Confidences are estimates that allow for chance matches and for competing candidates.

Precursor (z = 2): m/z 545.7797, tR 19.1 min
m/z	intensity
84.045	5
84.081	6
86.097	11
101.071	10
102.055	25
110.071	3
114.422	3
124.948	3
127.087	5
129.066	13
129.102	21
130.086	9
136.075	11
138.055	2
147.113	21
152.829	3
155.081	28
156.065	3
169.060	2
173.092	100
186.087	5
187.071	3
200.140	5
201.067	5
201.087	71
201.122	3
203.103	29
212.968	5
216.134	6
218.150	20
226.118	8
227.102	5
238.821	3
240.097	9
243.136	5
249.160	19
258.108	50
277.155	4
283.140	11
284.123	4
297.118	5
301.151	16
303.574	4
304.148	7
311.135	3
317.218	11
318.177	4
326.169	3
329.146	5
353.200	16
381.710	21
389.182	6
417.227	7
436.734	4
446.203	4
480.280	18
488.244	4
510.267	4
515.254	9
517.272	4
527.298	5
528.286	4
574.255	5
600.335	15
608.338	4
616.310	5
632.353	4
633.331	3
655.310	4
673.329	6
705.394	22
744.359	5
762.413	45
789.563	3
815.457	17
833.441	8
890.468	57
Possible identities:
#1 AEGAGPQYVAK (prob. 99%)
Mods: none
Chemical formula: C48H75N13O16
Precursor mass error: -0.6 ppm
Intensity explained: 75%
Protein match: protein-ribulosamine 3-kinase (FN3K, Q0VC08)
Residues: 132-142
Observed mass: 1089.545 Da
Residues the ladder does not order: none
Identified fragments:
ion	m/z
a2	173.092
b2	201.087
y9	890.468
b3	258.108
y7	762.413
int GP	155.081
Imm-E	102.055
y6	705.394
y7^2+	381.710
y1	147.113
y1-H2O	129.102
y2	218.150
y4	480.280
a4	301.151
y6^2+	353.200
int GA	129.066
Imm-Y	136.075
y3	317.218
int GPQ	283.140
Imm-Q	101.071
y1-NH3	130.086
b3-H2O	240.097
int PQ	226.118
y8	833.441
y8^2+	417.227
Imm-K-NH3	84.081
int PQY	389.182
Imm-E-H2O	84.045
b4	329.146
int GAG	186.087
y2-H2O	200.140
int GP-CO	127.087
y10^2+	510.267
y5	608.338
int GPQY	446.203
b4-H2O	311.135
int EG	187.071
y2-NH3	201.122
int EG-H2O	169.060

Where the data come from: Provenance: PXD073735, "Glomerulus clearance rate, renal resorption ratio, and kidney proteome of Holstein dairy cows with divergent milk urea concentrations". The material is from Bos taurus. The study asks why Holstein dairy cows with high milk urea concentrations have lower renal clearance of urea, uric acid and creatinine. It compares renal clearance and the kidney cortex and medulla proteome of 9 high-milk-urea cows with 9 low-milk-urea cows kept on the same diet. Sample details: strain: German Holstein; material: kidney cortex and medulla; medium: total mixed ration, 15% crude protein. Digest: trypsin. Instrument for these spectra: Q Exactive HF.